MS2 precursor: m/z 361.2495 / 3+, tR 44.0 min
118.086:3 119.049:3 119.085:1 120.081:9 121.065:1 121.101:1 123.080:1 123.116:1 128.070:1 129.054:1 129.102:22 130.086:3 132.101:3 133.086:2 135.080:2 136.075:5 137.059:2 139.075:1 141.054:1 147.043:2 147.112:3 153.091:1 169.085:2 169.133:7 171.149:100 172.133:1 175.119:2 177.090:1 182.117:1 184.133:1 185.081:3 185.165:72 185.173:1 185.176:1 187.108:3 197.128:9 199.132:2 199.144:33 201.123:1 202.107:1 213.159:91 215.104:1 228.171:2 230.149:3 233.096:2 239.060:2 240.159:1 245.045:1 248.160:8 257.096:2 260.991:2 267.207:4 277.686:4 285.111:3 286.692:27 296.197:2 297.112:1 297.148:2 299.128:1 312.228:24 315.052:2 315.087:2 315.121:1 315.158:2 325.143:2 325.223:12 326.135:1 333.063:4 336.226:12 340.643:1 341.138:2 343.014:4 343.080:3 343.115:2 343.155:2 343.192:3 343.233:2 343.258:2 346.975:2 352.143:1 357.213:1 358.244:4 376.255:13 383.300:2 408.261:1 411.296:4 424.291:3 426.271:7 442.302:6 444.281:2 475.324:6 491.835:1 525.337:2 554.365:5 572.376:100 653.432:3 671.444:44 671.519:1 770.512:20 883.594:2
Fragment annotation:
ion	m/z
y1	147.112
y2	248.160
y3	376.255
y4	475.324
y5	572.376
y5++	286.692
y6	671.444
y6++	336.226
y7	770.512
y8	883.594
y8++	442.302
y9++	491.835
b2	199.144
b3	312.228
b4	411.296
y1-H2O	129.102
y1-NH3	130.086
y2-H2O	230.149
y3-H2O	358.244
y5-H2O	554.365
y5-H2O++	277.686
y6-H2O	653.432
a2	171.149
a4	383.300
int. VP-CO	169.133
int. VL-CO	185.165
int. VP	197.128
int. VL	213.159
int. VK	228.171
int. VVP	296.197
int. PVK	325.223
int. VPVK	424.291
int. PVKT	426.271
Candidates, best first: {"VVLVVPVKTK": "99%"}
Formula: C52H96N12O12; Monoisotopic mass: 1080.7271 Da; Source protein: Xaa-Pro aminopeptidase 1 (XPNPEP1, Q9NQW7); Position in protein: 539-548; Observed mass: 1080.727 Da; Order not fixed by the main ion series: none

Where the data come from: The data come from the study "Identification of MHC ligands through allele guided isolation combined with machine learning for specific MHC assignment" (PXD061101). The sample comes from Homo sapiens. Conditions of this sample: strain: LP-1; material: cell line MHC class I immunopeptides; extract: 20% acetonitrile C18 elution. Measurement was carried out with no protease digestion. The peptide ions were fragmented by HCD; the mass spectrometer was Q Exactive.